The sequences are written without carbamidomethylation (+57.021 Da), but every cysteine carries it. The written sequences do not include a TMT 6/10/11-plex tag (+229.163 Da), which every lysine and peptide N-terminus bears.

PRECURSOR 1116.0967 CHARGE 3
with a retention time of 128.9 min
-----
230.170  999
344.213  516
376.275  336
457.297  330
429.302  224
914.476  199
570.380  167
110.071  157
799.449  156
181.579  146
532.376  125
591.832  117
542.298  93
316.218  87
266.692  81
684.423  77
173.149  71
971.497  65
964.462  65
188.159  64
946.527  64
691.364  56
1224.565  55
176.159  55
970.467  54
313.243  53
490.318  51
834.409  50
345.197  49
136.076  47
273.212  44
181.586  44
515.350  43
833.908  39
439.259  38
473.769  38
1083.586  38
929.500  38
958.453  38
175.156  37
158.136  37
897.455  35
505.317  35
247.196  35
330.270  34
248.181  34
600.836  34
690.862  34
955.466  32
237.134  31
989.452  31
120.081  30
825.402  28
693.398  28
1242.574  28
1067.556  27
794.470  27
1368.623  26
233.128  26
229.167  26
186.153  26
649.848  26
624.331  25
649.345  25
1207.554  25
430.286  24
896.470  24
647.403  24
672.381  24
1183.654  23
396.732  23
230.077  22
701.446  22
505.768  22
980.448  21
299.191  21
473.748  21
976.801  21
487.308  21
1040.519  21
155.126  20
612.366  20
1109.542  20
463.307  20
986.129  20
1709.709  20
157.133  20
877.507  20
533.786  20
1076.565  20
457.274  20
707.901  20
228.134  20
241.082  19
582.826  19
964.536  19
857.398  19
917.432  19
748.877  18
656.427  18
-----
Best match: NILNDDGS[+79.9663]S[+79.9663]DGNDT[+79.9663]DVHS[+79.9663]M[+15.9949]FDRK
Match probability: 45%
Runners-up: none close
Peak assignments: 110.071: immonium H; 120.081: immonium F; 228.134: internal-LN; 230.077: internal-ND; 230.170: cleaved tag; 237.134: internal-VH; 266.692: y2++; 316.218: a1; 344.213: b1; 376.275: y1; 429.302: a2; 457.297: b2; 505.768: y6-H3PO4++; 515.350: y2-NH3; 532.376: y2; 570.380: b3; 647.403: y3; 656.427: a4; 684.423: b4; 794.470: y4; 799.449: b5; 877.507: y5-CH4SO; 896.470: b6-H2O; 897.455: b6-NH3; 914.476: b6; 971.497: b7; 1040.519: b8-H3PO4

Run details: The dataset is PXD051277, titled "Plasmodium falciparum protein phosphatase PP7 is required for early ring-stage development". Species sampled: Plasmodium falciparum 3D7. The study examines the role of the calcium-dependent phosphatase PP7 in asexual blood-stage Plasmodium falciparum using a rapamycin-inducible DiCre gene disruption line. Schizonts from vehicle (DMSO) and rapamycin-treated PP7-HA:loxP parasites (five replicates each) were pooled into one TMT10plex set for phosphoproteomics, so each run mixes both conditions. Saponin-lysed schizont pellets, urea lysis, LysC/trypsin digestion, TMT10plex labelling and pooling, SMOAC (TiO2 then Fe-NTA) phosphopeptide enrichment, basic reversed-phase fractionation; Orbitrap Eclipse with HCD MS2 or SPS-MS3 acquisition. Conditions of this sample: strain: 3D7 DiCre PP7-HA:loxP; material: schizonts (saponin-lysed parasite pellet); medium: RPMI 1640 with Albumax II in human erythrocytes; extract: SMOAC phosphopeptide enrichment, basic reversed-phase fractionation; tmt channels: vehicle (DMSO) vs rapamycin-induced PP7 disruption, 5 each; fraction: fraction 4. Enzyme: trypsin. Mass spectrometer: Orbitrap Eclipse. Fragmentation method: HCD.